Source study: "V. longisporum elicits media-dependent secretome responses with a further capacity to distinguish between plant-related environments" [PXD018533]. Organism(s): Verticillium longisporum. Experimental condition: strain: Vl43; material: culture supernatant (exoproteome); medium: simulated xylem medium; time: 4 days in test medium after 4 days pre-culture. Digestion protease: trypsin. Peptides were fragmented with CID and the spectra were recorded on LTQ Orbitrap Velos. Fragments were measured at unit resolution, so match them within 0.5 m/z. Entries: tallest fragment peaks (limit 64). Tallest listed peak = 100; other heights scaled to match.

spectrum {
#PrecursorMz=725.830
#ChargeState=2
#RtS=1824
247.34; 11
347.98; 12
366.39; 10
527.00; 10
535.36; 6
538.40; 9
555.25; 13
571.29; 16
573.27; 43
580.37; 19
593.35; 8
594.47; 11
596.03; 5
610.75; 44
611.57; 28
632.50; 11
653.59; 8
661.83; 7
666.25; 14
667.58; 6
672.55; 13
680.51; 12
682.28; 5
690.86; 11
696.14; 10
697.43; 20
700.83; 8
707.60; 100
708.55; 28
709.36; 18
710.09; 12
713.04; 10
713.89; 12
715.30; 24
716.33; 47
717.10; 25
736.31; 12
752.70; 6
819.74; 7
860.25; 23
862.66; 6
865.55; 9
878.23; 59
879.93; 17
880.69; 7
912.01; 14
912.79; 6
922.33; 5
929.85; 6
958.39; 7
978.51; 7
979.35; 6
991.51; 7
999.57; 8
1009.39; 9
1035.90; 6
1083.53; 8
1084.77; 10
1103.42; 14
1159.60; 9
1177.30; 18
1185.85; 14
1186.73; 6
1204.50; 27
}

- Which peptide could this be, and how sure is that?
    TATPAEGSYPQTPM, probability 99%

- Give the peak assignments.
  347.98 = y3, 555.25 = y5-H2O, 571.29 = b6, 573.27 = y5, 715.30 = b8, 716.33 = precursor-H2O 2+, 736.31 = y6, 860.25 = b9-H2O, 878.23 = b9, 991.51 = y9-H2O, 1009.39 = y9, 1103.42 = b11, 1177.30 = y11, 1204.50 = b12

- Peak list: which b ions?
  b6, b8, b9, b11 and b12.

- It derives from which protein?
  GH16 domain-containing protein (BN1708_014524, A0A0G4LWE0), residues 415 to 428; the same sequence is also encoded elsewhere (other genes: 4).

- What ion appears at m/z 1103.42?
  It is b11 at m/z 1103.42: the first 11 residues (TATPAEGSYPQ), charge 1+.